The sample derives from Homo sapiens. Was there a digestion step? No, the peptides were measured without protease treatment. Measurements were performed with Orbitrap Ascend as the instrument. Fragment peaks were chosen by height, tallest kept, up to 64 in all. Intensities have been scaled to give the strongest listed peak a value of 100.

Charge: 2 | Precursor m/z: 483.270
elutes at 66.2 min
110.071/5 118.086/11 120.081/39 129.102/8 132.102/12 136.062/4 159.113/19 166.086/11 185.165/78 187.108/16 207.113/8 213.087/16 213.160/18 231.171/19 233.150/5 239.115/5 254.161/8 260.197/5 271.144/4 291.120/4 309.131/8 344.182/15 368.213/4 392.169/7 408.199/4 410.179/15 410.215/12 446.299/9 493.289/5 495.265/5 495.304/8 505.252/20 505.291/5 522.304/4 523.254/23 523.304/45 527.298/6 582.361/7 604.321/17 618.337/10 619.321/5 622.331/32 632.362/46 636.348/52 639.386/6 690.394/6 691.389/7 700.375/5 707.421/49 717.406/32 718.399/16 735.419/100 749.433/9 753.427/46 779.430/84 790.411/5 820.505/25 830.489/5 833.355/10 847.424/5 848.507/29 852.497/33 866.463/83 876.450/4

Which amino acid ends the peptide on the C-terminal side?
K, that is, lysine.

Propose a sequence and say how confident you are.
VSFGESVLK
Estimated confidence: 99%
Alternative assignments: none found

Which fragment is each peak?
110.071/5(unassigned) 118.086/11(unassigned) 120.081/39(Imm-F) 129.102/8(y_1-H2O) 132.102/12(unassigned) 136.062/4(unassigned) 159.113/19(a_2) 166.086/11(unassigned) 185.165/78(unassigned) 187.108/16(b_2) 207.113/8(unassigned) 213.087/16(unassigned) 213.160/18(unassigned) 231.171/19(unassigned) 233.150/5(unassigned) 239.115/5(unassigned) 254.161/8(unassigned) 260.197/5(y_2) 271.144/4(unassigned) 291.120/4(unassigned) 309.131/8(unassigned) 344.182/15(unassigned) 368.213/4(unassigned) 392.169/7(unassigned) 408.199/4(unassigned) 410.179/15(unassigned) 410.215/12(unassigned) 446.299/9(y_4) 493.289/5(unassigned) 495.265/5(unassigned) 495.304/8(unassigned) 505.252/20(unassigned) 505.291/5(unassigned) 522.304/4(unassigned) 523.254/23(unassigned) 523.304/45(unassigned) 527.298/6(unassigned) 582.361/7(unassigned) 604.321/17(unassigned) 618.337/10(unassigned) 619.321/5(unassigned) 622.331/32(unassigned) 632.362/46(y_6) 636.348/52(unassigned) 639.386/6(unassigned) 690.394/6(unassigned) 691.389/7(unassigned) 700.375/5(unassigned) 707.421/49(unassigned) 717.406/32(unassigned) 718.399/16(unassigned) 735.419/100(unassigned) 749.433/9(unassigned) 753.427/46(unassigned) 779.430/84(y_7) 790.411/5(unassigned) 820.505/25(unassigned) 830.489/5(unassigned) 833.355/10(unassigned) 847.424/5(unassigned) 848.507/29(unassigned) 852.497/33(unassigned) 866.463/83(y_8) 876.450/4(unassigned)
Probable co-eluting peptide: IVNGHTLLV, 2+, precursor 483.29. Ions: y_1 118.086, b_2 213.160, y_2 231.171, y_5 582.361, b_6 622.331, y_6 639.386, b_7 735.419, y_7 753.427, y_8 852.497